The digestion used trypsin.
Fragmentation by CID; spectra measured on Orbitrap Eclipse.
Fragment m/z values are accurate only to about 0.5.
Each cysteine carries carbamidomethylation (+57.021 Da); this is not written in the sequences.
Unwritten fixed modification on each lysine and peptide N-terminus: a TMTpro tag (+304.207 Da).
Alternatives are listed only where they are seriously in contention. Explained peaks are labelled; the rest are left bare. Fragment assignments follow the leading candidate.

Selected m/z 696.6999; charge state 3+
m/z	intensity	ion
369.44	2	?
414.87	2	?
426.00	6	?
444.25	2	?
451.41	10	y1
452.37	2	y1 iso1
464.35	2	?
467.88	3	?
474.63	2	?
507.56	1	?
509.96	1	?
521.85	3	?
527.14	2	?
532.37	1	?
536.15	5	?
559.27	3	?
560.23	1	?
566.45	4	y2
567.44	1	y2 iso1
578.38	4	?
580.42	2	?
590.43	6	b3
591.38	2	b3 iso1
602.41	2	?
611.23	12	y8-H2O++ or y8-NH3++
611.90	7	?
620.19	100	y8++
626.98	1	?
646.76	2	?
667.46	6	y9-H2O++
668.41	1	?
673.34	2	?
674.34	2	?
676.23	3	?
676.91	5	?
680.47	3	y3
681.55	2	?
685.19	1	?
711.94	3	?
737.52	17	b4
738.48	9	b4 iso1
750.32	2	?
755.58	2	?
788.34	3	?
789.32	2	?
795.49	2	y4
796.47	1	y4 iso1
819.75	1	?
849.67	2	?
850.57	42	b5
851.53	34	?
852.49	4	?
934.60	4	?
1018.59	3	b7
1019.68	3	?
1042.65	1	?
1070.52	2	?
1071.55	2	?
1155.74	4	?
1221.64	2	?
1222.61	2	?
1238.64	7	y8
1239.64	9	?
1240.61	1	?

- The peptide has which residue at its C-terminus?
  Lysine, i.e. K.

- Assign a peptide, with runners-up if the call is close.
  DAVFIPAGW(diox)DNDK
Confidence: fairly high
Also possible: none found

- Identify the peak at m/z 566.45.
  The signal at m/z 566.45 is annotated y2: the last 2 residues (DK), charge 1+.